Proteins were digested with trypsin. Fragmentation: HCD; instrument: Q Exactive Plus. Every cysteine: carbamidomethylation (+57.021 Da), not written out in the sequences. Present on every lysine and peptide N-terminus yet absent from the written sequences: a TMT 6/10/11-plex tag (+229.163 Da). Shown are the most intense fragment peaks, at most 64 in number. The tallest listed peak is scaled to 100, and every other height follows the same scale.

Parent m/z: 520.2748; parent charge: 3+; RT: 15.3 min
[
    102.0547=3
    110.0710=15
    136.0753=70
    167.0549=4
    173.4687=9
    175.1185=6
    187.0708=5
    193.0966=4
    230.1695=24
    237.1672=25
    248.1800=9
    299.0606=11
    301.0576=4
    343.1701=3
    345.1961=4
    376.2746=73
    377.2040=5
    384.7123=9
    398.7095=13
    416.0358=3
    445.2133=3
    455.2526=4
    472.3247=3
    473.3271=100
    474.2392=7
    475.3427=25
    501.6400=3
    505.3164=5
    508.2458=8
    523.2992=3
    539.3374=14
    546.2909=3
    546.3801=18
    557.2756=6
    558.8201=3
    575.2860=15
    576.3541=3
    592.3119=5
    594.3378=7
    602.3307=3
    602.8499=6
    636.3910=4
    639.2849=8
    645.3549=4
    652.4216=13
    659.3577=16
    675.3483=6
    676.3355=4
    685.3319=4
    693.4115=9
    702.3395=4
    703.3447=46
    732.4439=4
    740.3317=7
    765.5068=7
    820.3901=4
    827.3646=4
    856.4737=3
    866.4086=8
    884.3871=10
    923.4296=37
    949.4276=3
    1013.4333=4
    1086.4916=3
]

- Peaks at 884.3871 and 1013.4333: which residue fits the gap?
  The observed gap, 129.0462, agrees with the residue mass of glutamate (E), 129.0426.

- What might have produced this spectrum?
  M(ox)MMTSGEAVK [85%] or another sequence or form [15%]

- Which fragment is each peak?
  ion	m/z
imm E	102.0547
whole tag	230.1695
y1	376.2746
b1	377.2040
y2	475.3427
b2	508.2458
y3	546.3801
b3	639.2849
b4-CH4SO	676.3355
y5	732.4439
b4	740.3317
b6-CH4SO	820.3901
b5	827.3646
b6	884.3871
b7-CH4SO	949.4276
b7	1013.4333
Likely interfering peptide: DETQYGYPK, 3+, precursor 520.28. Ions: y2 473.3271, b2 474.2392, b3 575.2860, y3 636.3910, y4 693.4115, b4 703.3447, y5 856.4737, b5 866.4086, b6 923.4296, b7 1086.4916